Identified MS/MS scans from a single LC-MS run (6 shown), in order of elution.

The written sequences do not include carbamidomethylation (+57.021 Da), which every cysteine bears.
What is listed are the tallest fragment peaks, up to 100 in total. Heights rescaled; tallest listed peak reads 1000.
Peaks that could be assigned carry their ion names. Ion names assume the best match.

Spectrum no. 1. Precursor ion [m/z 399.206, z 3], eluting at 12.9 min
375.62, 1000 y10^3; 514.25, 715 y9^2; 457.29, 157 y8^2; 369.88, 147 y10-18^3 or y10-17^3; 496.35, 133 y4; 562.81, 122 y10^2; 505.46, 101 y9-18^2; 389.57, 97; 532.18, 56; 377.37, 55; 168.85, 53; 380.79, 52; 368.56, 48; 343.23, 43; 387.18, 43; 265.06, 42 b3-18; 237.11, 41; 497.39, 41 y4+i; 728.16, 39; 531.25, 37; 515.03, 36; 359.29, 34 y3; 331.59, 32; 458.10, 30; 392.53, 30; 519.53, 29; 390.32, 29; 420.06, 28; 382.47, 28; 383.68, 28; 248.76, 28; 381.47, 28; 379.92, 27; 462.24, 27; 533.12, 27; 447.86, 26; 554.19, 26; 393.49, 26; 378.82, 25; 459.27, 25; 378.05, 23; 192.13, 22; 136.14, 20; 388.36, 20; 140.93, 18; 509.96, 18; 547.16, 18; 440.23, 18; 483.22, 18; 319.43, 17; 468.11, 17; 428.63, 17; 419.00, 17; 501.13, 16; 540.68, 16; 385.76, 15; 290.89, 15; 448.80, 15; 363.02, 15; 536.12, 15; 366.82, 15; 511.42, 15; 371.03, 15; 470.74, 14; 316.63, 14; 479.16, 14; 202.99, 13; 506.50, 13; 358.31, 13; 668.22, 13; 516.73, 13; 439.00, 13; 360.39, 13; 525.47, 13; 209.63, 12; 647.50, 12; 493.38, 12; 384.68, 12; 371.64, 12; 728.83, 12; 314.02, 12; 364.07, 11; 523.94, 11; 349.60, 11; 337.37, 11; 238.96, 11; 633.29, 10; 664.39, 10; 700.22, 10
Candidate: APNGQTMHIAR
Confidence: 99%

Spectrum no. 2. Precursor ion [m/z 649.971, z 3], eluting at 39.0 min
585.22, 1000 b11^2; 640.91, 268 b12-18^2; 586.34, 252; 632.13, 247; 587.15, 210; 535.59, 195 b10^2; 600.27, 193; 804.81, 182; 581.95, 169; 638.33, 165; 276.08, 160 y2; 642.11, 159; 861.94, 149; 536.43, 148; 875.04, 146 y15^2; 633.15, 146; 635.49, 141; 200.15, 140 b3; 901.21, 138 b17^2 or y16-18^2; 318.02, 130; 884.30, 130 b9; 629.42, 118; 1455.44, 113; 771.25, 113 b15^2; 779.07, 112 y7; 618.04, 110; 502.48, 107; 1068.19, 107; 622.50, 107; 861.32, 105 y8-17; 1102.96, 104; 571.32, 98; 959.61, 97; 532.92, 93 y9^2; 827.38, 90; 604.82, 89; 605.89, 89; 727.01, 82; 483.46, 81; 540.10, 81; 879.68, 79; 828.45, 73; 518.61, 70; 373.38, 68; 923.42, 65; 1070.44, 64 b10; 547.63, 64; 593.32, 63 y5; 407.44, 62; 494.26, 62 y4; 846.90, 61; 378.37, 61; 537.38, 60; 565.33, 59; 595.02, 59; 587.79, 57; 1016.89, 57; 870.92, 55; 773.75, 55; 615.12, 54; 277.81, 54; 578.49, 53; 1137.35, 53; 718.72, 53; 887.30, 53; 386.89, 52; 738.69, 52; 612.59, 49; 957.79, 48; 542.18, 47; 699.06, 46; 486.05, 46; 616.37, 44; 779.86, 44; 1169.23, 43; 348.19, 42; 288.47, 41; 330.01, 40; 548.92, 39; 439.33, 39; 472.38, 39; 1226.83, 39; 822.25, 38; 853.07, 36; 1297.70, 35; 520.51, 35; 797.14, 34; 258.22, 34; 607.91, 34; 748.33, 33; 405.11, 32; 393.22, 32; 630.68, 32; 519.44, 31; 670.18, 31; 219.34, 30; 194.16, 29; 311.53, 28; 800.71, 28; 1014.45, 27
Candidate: AGAPADCIQWVEGVSMEK
Confidence: 99%

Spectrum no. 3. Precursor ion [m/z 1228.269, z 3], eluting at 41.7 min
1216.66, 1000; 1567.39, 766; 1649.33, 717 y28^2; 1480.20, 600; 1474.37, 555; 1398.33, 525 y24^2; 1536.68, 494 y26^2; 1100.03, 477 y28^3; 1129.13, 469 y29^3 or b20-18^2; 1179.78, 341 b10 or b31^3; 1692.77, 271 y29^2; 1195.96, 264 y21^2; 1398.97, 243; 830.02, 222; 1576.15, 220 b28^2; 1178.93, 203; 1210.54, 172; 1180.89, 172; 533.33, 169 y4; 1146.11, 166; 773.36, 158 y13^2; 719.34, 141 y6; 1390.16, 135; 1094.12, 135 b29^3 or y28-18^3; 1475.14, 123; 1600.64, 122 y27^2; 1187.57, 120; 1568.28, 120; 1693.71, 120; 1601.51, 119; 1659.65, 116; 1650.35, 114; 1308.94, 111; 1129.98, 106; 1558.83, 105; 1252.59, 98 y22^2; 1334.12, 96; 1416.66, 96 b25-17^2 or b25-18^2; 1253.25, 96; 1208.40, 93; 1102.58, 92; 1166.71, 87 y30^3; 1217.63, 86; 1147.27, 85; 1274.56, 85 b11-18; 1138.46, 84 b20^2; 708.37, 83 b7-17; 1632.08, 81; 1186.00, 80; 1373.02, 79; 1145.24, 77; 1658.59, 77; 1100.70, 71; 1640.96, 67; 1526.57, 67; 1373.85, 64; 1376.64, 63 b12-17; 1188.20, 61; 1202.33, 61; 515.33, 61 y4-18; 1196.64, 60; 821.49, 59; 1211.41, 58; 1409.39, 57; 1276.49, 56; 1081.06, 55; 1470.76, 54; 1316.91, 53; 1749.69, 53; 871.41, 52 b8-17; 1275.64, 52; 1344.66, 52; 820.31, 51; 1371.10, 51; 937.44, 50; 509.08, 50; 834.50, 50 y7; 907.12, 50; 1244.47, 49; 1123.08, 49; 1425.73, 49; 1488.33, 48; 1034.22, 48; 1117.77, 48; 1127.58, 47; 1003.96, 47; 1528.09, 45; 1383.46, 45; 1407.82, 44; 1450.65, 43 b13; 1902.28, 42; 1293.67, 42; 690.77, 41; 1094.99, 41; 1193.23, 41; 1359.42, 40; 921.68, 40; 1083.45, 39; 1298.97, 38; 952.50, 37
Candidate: QGISPELYYQITGTTEKDLHVQMESDADERTK
Confidence: 99%

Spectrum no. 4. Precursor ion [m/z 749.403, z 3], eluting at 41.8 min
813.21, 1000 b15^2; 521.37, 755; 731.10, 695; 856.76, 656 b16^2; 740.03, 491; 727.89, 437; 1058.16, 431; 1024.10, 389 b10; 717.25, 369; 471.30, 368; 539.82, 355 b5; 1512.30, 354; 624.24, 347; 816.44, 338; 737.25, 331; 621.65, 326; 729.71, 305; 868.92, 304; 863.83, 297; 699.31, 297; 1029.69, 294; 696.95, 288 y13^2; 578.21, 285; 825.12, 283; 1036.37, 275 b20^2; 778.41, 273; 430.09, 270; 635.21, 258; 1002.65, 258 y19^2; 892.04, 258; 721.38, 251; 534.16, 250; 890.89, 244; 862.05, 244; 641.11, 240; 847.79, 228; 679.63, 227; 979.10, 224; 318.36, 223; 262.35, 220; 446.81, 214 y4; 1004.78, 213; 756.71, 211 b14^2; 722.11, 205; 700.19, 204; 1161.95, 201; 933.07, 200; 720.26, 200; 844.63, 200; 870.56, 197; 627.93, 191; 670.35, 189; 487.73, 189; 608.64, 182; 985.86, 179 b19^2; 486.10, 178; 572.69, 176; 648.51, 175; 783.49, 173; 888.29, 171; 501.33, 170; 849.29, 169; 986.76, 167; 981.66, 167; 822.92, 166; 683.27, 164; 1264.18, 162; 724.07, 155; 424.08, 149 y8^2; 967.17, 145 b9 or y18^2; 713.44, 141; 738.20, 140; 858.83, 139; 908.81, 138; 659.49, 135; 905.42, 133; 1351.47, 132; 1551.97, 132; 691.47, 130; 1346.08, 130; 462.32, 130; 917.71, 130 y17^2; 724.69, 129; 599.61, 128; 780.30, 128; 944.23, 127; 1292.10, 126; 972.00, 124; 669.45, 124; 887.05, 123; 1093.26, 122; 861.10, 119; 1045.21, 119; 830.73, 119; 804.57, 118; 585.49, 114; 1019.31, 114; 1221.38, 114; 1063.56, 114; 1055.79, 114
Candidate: IQAVQESPNGLYVLISSNGTR
Confidence: 98%

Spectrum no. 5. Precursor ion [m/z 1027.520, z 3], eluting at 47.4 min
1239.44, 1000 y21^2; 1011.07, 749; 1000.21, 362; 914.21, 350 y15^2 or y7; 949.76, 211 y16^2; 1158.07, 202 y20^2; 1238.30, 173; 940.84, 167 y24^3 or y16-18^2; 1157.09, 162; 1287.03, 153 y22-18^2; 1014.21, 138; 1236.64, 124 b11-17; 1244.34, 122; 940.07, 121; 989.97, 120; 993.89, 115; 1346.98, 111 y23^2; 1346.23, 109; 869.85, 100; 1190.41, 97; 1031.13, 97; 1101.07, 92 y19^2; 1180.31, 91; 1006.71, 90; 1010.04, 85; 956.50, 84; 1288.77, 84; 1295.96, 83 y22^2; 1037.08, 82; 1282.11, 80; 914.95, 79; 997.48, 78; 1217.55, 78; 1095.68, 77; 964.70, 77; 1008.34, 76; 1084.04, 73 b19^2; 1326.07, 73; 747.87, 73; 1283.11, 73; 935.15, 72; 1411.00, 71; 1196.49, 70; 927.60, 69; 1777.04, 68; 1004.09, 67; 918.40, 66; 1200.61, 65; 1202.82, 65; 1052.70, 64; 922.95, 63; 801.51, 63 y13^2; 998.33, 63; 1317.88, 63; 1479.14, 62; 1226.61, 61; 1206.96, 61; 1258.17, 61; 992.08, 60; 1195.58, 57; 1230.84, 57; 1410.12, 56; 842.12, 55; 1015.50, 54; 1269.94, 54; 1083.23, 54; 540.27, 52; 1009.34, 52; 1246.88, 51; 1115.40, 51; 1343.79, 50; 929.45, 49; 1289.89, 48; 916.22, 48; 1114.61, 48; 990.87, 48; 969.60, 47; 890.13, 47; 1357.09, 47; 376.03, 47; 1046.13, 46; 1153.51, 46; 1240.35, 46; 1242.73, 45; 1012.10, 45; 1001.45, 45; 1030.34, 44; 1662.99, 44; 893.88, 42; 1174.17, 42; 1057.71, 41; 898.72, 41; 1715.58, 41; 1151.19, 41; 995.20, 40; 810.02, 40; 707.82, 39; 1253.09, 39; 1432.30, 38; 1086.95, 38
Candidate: FLQTLYNMGNAPEPNMTLMWNEKLPK
Confidence: 90%

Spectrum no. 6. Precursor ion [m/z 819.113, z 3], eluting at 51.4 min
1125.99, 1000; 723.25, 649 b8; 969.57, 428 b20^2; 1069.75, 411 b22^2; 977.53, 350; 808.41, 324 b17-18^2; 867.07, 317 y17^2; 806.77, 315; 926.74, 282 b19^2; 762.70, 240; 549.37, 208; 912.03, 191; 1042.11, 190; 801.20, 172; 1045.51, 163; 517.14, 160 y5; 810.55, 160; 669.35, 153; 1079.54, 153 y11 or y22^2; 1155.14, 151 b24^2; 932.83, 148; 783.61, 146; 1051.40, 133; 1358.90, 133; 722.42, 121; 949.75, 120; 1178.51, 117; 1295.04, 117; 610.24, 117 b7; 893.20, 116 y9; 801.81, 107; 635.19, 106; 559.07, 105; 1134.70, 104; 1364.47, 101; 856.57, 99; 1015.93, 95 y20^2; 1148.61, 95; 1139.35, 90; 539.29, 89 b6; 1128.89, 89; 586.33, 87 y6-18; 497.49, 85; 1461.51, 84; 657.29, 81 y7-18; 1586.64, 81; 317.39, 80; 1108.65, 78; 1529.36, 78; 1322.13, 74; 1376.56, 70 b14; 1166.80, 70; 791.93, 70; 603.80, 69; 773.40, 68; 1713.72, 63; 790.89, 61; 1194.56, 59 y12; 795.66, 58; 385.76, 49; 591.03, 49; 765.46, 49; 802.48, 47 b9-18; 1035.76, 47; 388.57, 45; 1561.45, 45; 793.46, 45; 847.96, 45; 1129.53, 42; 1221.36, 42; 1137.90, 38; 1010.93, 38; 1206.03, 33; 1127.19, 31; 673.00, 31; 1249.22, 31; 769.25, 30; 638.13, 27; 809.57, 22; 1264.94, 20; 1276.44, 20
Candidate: SPIAGIAIPLTQVDDAAFASEALGK
Confidence: 90%

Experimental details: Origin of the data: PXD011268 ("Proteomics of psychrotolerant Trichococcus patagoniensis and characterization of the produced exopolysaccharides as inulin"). The biological material was derived from Trichococcus patagoniensis. Conditions of this sample: strain: DSM 18806T; material: cells; treatment: growth at 30 °C; extract: French press lysate, in-gel tryptic digest; fraction: gel slice a. Protein cleavage by trypsin. For these measurements the instrument was LTQ Orbitrap and fragmentation was done by CID. Low-resolution MS/MS; allow 0.5 m/z on fragment masses.